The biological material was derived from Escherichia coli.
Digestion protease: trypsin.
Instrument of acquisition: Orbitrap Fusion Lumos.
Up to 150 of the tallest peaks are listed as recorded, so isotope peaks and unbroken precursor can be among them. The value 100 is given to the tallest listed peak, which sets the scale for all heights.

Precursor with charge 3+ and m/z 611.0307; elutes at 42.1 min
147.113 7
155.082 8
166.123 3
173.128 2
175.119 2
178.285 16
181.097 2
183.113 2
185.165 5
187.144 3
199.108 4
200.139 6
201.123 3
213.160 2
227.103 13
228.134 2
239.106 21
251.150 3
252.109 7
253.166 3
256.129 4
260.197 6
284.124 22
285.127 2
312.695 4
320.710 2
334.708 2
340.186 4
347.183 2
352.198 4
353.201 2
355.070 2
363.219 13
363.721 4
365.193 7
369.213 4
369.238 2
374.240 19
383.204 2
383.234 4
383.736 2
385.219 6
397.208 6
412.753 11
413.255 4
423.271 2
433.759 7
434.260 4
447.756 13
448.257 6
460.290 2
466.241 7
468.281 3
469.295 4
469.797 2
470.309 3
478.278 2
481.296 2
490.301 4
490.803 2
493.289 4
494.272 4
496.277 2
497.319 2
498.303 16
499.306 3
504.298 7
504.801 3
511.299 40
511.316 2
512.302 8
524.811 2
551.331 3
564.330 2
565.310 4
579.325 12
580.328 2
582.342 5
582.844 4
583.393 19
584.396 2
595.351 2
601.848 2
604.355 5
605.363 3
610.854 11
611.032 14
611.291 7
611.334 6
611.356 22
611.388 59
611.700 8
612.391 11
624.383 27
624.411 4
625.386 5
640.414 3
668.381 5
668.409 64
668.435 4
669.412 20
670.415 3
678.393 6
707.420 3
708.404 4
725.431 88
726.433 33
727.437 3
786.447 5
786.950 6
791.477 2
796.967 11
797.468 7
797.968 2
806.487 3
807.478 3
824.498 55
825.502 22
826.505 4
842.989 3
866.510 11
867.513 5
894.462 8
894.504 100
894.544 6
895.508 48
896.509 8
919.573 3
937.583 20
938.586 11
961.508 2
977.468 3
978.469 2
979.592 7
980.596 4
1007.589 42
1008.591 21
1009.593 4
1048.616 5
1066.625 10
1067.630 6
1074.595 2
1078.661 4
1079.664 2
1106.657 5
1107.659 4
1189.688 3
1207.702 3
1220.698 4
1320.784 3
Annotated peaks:
147.113 y_1
155.082 int(GP)
173.128 int(VT-28)
183.113 int(VT-18)
185.165 int(LV-28)
199.108 int(PE-28)
200.139 int(NL-28)
201.123 int(VT)
213.160 int(LV)
227.103 int(PE)
228.134 int(NL)
251.150 int(LH)
252.109 int(HN)
253.166 b_2-17
260.197 y_2
284.124 int(GPE)
285.127 int(GPE) M+1
312.695 y_5^2+
334.708 b_6^2+
340.186 int(PEL)
352.198 int(TLH)
353.201 int(TLH) M+1
363.219 y_6^2+
363.721 y_6^2+ M+1
365.193 int(LHN)
374.240 y_3
383.234 b_7^2+
383.736 b_7^2+ M+1
385.219 b_3
397.208 int(IGPE)
412.753 y_7^2+
413.255 y_7^2+ M+1
447.756 b_8^2+
448.257 b_8^2+ M+1
460.290 y_8-18^2+
466.241 int(TLHN)
469.295 y_8^2+
469.797 y_8^2+ M+1
470.309 a_4
478.278 int(LHNL)
493.289 y_4-18
494.272 y_4-17
498.303 b_4
499.306 b_4 M+1
504.298 b_9^2+
504.801 b_9^2+ M+1
511.299 y_4
512.302 y_4 M+1
524.811 y_9-18^2+
582.342 y_10^2+
582.844 y_10^2+ M+1
595.351 b_11-18^2+
601.848 y_11-18^2+
604.355 b_11^2+
611.032 p^3+
624.383 y_5
625.386 y_5 M+1
640.414 a_6
668.409 b_6
669.412 b_6 M+1
670.415 b_6 M+2
707.420 y_6-18
708.404 y_6-17
725.431 y_6
726.433 y_6 M+1
727.437 y_6 M+2
786.447 b_14^2+
786.950 b_14^2+ M+1
806.487 y_7-18
807.478 y_7-17
824.498 y_7
825.502 y_7 M+1
826.505 y_7 M+2
842.989 b_15^2+
866.510 a_8
867.513 a_8 M+1
894.504 b_8
895.508 b_8 M+1
896.509 b_8 M+2
919.573 y_8-18
937.583 y_8
938.586 y_8 M+1
979.592 a_9
980.596 a_9 M+1
1007.589 b_9
1008.591 b_9 M+1
1009.593 b_9 M+2
1048.616 y_9-18
1066.625 y_9
1067.630 y_9 M+1
1078.661 a_10
1079.664 a_10 M+1
1106.657 b_10
1107.659 b_10 M+1
1189.688 b_11-18
1207.702 b_11
1220.698 y_11
1320.784 b_12
Best match: IRDIIGPELVTLHNLK
Confidence: high
Mods: none | Calculated monoisotopic mass: 1830.0727 Da | Mass error: -1.3 ppm | Bonds covered: 13 of 15 | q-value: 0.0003 | Source protein: Flavodoxin 2 (fldB, P0ABY6) | Order taken from the database: I1-D3